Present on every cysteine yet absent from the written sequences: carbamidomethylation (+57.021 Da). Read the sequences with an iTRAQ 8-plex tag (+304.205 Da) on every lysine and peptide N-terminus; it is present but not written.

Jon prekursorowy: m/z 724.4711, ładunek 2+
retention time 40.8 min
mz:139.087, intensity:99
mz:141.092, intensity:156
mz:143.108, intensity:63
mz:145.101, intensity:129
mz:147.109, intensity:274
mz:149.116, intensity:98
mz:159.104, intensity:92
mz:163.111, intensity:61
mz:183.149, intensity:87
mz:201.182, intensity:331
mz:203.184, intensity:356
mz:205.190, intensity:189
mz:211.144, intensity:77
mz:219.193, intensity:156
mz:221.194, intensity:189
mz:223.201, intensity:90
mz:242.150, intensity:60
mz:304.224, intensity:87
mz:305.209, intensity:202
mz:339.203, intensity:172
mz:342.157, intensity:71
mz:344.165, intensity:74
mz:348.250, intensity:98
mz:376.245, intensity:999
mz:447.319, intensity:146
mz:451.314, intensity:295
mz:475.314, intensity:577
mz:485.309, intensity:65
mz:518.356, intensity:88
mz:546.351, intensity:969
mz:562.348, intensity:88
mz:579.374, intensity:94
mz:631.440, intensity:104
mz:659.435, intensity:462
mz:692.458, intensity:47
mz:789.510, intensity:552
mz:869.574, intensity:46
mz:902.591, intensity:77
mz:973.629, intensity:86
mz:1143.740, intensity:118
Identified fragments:
ion	m/z
y1	451.314
y2	579.374
y3	692.458
y4	789.510
y5	902.591
y6	973.629
b1	376.245
b2	475.314
b3	546.351
b4	659.435
b6	869.574
y2-17	562.348
a1	348.250
a2	447.319
a3	518.356
a4	631.440
internal LP-28	183.149
internal LP	211.144
internal LQ	242.150
internal PLQ	339.203
cleaved tag	305.209
Best candidate: AVALPLQK, probability 99%
Molecular formula: C53[13C]14H118N16[15N]2O16; Calculated mass: 1446.9384 Da; Mass error: -7.4 ppm; Explained intensity: 66%; Neutral mass: 1446.928 Da; Order not fixed by the main ion series: none

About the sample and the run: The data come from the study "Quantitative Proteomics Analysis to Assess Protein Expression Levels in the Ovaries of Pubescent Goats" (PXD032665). Sample source (organism): Capra hircus. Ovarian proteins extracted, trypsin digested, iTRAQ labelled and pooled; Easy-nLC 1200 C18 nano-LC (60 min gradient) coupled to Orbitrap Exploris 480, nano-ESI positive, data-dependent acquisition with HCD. Conditions of this sample: strain: Anhui white goat; material: ovary; itraq mix: prepubertal and pubertal ovaries. Proteolysis: trypsin.